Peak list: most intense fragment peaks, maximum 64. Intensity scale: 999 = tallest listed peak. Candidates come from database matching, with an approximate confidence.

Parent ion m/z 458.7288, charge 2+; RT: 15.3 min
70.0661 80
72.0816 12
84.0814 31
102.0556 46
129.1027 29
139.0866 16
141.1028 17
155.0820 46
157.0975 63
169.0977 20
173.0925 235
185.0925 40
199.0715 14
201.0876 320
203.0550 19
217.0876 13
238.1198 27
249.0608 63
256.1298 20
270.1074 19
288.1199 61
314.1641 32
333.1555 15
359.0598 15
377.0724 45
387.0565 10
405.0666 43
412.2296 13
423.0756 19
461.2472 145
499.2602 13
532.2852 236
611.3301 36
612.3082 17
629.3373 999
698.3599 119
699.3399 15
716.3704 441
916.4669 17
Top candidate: AESPASRQA
Probability: 99%
Alternatives: none close
Modified residues: none
Formula: C36H61N13O15
Calculated monoisotopic mass: 915.4410 Da
Intensity explained: 87%
Organism: Homo sapiens
Peak labels: y4 = 461.2472, y5 = 532.2852, y6 = 629.3373, y7 = 716.3704, b2 = 201.0876, b3 = 288.1199, b7 = 699.3399, y6-H2O = 611.3301, y6-NH3 = 612.3082, y7-H2O = 698.3599, b3-H2O = 270.1074, a2 = 173.0925, int. PA-CO = 141.1028, int. SP-CO = 157.0975, int. PA = 169.0977, int. SP = 185.0925, int. SPA-H2O = 238.1198, int. SPA = 256.1298, int. PASR = 412.2296, immonium P = 70.0661, immonium E = 102.0556

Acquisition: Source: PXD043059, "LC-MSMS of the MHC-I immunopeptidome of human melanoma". Taxonomy: Homo sapiens. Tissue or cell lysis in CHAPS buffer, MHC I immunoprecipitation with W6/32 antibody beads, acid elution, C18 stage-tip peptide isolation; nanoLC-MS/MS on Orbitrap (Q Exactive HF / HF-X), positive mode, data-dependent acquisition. Sample conditions: extract: MHC class I immunoprecipitated peptides. Prep note: protease digestion skipped.